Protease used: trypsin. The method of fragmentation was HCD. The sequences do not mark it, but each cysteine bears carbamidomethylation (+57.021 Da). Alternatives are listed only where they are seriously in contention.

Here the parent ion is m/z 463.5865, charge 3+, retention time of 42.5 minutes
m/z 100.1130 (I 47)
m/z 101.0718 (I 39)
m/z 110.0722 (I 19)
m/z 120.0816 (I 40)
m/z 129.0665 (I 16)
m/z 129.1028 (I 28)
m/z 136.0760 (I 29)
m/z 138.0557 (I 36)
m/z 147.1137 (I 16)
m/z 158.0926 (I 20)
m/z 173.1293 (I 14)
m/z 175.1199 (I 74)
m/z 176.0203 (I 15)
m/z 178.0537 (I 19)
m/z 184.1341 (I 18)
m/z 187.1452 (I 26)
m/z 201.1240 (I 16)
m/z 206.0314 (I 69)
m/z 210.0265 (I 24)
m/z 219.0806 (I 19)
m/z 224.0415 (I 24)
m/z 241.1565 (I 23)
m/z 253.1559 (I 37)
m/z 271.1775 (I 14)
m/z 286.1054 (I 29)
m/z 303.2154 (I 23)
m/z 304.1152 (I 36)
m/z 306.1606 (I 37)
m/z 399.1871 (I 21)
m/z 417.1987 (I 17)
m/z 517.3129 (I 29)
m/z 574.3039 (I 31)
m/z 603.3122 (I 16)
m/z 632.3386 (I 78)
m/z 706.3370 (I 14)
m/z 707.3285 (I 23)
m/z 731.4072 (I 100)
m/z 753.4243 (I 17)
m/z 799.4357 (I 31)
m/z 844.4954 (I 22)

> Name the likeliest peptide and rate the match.
GAISDTIVDVDRK
Assignment confidence: firm

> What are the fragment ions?
101.0718 a2
129.0665 b2
129.1028 y1-H2O
147.1137 y1
286.1054 internal SDT-H2O
303.2154 y2
304.1152 internal SDT
417.1987 internal ISDT
517.3129 y4
574.3039 y10++
632.3386 y5
731.4072 y6
844.4954 y7

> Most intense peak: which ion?
That's y6 at m/z 731.4072, in other words the last 6 residues (VDVDRK), charge 1+.